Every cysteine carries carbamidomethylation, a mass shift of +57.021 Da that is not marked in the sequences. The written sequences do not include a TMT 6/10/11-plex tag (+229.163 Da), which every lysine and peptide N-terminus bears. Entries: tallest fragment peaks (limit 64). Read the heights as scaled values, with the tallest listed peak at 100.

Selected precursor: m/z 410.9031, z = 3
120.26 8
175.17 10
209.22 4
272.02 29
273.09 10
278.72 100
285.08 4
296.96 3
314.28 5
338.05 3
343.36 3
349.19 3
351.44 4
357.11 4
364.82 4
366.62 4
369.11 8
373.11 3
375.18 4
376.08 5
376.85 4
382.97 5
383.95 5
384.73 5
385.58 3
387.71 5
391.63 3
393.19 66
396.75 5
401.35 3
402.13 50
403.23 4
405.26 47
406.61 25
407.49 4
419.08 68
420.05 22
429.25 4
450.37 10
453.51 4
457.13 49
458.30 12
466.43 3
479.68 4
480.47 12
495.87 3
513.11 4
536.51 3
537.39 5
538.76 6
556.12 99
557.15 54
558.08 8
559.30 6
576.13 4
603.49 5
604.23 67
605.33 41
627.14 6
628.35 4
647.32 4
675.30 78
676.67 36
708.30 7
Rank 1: INFAHFPR
Match confidence: very high, 99%
Modifications: only the fixed ones
Molecular formula: C56[13C]4H88N15[15N]O12
Calculated mass: 1229.6872 Da
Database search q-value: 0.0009
Measured neutral mass: 1229.687 Da
Fragment ions:
- 175.17: y1
- 272.02: y2
- 278.72: y4++
- 387.71: y6++
- 402.13: y3-NH3
- 403.23: y3-NH3 iso1
- 406.61: b5++
- 419.08: y3
- 420.05: y3 iso1
- 429.25: a2
- 457.13: b2
- 458.30: b2 iso1
- 480.47: b6++
- 556.12: y4
- 604.23: b3
- 627.14: y5
- 675.30: b4

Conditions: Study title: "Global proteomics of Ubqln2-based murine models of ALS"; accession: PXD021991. Species listed for the study: Homo sapiens and Mus musculus. Sample conditions: material: hippocampus; tmt channels: Ubqln2 knockout and wild type littermates mixed; method: TMT10-plex SPS-MS3, Orbitrap Fusion; fraction: 6. Peptides were produced with trypsin as the protease. How were the ions fragmented? By CID. Fragments were measured at unit resolution, so match them within 0.5 m/z.